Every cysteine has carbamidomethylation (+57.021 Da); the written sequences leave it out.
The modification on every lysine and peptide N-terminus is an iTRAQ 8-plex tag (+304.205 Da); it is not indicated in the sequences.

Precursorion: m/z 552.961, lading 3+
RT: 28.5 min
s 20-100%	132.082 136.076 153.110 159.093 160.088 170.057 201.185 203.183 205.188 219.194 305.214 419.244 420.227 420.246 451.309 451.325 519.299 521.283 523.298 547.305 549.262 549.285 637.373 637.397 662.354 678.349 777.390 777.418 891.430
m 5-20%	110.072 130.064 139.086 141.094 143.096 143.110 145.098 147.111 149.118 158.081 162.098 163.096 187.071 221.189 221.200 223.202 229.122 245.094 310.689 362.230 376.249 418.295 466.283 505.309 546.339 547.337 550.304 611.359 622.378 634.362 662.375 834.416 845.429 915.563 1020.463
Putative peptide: DELDGGEWK
Confidence: near certain, 99%
Mods: only the fixed ones
Molecular formula: C59[13C]14H113N17[15N]2O24
Protein's organism: Felis catus
Precursor neutral mass: 1655.861 Da
Residues the ladder does not order: none
Fragment ions:
159.093  immonium W
305.214  whole tag
310.689  y_2-NH3 2+
420.246  b_1
451.325  y_1
521.283  a_2
549.285  b_2
634.362  a_3
637.397  y_2
662.375  b_3
777.390  b_4
834.416  b_5
891.430  b_6
1020.463  b_7

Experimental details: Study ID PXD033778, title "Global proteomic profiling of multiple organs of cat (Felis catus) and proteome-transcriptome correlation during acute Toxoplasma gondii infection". organism=Felis catus. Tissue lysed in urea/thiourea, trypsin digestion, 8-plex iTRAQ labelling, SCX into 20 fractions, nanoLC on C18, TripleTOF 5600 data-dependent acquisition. Sample conditions: time: 7 days post-infection. Peptides were produced with trypsin as the protease. Source instrument: TripleTOF 5600.